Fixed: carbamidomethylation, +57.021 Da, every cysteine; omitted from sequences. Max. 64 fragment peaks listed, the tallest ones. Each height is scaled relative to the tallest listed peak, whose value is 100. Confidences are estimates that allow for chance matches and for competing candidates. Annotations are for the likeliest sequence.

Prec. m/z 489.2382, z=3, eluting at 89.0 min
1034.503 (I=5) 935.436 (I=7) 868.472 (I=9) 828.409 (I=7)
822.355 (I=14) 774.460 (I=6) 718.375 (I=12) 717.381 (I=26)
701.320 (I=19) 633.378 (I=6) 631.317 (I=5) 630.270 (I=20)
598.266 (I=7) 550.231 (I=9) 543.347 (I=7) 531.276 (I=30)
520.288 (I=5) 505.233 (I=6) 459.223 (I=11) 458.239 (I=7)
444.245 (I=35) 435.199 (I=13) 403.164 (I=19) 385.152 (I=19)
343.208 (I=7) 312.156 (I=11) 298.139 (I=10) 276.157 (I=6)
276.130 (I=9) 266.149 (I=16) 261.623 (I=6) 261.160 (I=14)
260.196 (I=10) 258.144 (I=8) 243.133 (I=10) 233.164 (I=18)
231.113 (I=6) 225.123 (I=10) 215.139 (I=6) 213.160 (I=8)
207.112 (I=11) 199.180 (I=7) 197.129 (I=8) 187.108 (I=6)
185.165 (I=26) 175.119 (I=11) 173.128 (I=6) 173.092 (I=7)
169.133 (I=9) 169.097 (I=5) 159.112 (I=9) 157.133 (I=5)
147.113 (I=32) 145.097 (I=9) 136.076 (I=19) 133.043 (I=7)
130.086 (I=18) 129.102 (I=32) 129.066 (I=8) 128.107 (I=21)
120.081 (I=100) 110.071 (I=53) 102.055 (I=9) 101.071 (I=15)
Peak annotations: 147.11 (y1 +K), 276.16 (y2 +E), 444.25 (y4 +PA), 531.28 (y5 +S), 717.38 (y7 +SV), 243.13 (b2 +(ac)-LS), 403.16 (b3 +C), 550.23 (b4 +F), 935.44 (b8), 129.10 (y1-H2O), 130.09 (y1-NH3), 258.14 (y2-H2O), 828.41 (y8-NH3), 225.12 (b2-H2O), 385.15 (b3-H2O), 128.11 (a1), 215.14 (a2), 159.11 (internal-SV-CO), 169.10 (internal-PA), 187.11 (internal-SV), 298.14 (internal-PAE), 101.07 (imm(Q)), 102.06 (imm(E)), 120.08 (imm(F)), 133.04 (imm(C(cam)))
Best candidate: (ac)-LSCFAQSVSPAEK (high)
PTMs: acetylation on the N-terminus
Elemental formula: C63H100N16O22S
Calculated monoisotopic mass: 1464.6919 Da
Precursor mass error: +0.6 ppm
Bonds covered: 8 of 12
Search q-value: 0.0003
Protein: Fascin (Fscn1, Q61553)
Location: 119-131
Species: Mus musculus

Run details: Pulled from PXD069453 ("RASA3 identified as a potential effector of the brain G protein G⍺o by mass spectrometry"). The sample comes from Mus musculus. Experimental condition: material: whole brain lysate immunoprecipitate; treatment: control IgG IP; extract: gel plug in-gel tryptic digest. The peptides result from digestion with trypsin. The experiment used Q Exactive Plus as its mass spectrometer.